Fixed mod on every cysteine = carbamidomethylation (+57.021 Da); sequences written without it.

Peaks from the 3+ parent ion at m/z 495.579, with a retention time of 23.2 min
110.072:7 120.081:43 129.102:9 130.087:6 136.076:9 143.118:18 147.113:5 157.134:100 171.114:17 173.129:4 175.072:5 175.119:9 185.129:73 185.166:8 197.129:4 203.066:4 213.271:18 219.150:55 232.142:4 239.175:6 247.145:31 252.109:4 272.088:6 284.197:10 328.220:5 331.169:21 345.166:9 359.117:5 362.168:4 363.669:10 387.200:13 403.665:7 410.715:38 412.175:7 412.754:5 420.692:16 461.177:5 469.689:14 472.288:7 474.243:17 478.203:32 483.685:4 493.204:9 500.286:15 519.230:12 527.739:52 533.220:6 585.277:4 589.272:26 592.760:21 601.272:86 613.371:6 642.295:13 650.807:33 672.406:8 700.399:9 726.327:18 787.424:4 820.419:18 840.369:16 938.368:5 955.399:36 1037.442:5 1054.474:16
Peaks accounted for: none made
Shortlist: no peptide assigned

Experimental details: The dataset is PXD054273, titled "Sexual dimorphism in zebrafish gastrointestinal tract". The sample material stems from Danio rerio. Recorded for this sample: material: gastrointestinal tract. Enzyme: trypsin. The spectra come from Q Exactive HF, and fragmentation was by HCD.